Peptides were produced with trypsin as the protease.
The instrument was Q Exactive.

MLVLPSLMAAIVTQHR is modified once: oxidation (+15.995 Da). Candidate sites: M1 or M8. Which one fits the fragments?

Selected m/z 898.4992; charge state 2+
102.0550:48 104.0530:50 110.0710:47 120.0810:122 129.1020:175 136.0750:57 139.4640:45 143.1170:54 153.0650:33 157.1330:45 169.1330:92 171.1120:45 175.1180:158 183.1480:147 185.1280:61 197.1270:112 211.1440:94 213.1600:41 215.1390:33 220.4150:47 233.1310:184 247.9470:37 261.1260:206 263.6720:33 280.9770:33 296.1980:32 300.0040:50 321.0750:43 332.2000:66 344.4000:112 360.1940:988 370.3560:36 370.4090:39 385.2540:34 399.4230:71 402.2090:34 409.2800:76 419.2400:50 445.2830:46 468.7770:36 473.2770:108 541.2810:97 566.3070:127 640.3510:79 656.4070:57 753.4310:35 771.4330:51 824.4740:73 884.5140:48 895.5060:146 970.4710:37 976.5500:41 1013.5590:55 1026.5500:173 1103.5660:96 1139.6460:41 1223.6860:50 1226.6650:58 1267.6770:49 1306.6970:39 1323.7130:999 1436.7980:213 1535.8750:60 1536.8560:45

b3 at 360.1940, y12 at 1323.7130 and y13 at 1436.7980: consistent with M1, not with M8. Modification site M1, peptide M(+15.99)LVLPSLMAAIVTQHR.

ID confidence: 99%
Marked peaks: Imm-M at 104.05 | Imm-H at 110.07 | internal-AI-CO at 157.13 | y1 at 175.12 | internal-LP-CO at 183.15 | internal-AI at 185.13 | b2-CH4SO at 197.13 | internal-LP at 211.14 | internal-LV at 213.16 | a2 at 233.13 | b2 at 261.13 | b3-CH4SO at 296.20 | a3 at 332.20 | b3 at 360.19 | b4-CH4SO at 409.28 | a4 at 445.28 | b4 at 473.28 | y4 at 541.28 | y5 at 640.35 | y6 at 753.43 | y7 at 824.47 | y8 at 895.51 | y9 at 1026.55 | y10 at 1139.65 | y11 at 1226.67 | y12-NH3 at 1306.70 | y12 at 1323.71 | y13 at 1436.80 | y14 at 1535.88